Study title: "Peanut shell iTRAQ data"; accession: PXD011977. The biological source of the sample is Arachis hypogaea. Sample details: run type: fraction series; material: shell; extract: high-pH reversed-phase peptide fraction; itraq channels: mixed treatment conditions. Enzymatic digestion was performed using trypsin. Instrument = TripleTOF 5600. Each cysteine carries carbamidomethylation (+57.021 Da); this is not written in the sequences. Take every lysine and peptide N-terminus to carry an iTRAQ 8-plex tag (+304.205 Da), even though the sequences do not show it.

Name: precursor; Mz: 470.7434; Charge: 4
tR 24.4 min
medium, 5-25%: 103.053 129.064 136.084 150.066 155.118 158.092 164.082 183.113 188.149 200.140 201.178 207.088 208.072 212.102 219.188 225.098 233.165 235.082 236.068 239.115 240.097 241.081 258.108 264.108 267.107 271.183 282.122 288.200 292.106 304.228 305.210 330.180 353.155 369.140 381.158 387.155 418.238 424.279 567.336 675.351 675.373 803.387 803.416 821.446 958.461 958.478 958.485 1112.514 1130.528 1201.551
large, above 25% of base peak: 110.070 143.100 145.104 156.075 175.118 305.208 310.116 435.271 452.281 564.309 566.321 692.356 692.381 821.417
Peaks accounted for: y6 = 821.417, b2 = 566.321, immonium H = 110.070, b1 = 452.281, y5 = 692.381, y1 = 175.118, y3 = 435.271, internal-GN[Deamidated]H = 310.116, y4 = 564.309, cleaved tag = 305.210, y7 = 958.478, internal-EQ-H2O = 240.097, a1 = 424.279, internal-EQ = 258.108, y1-NH3 = 158.092, internal-HE = 267.107, y6-H2O = 803.416, y9 = 1130.528, y2 = 288.200, y10 = 1201.551, y5-NH3 = 675.351, y3-NH3 = 418.238, internal-AG = 129.064, y9-H2O = 1112.514, internal-HE-CO = 239.115
Candidate: FNLAGN[Deamidated]HEQEFLR
Chance of being right: 90%
Molecular formula: C77[13C]7H126N23[15N]O25; Intensity explained: 55%; Backbone bonds with an ion: 11 of 12; Order not shown by the fragments: G5-N6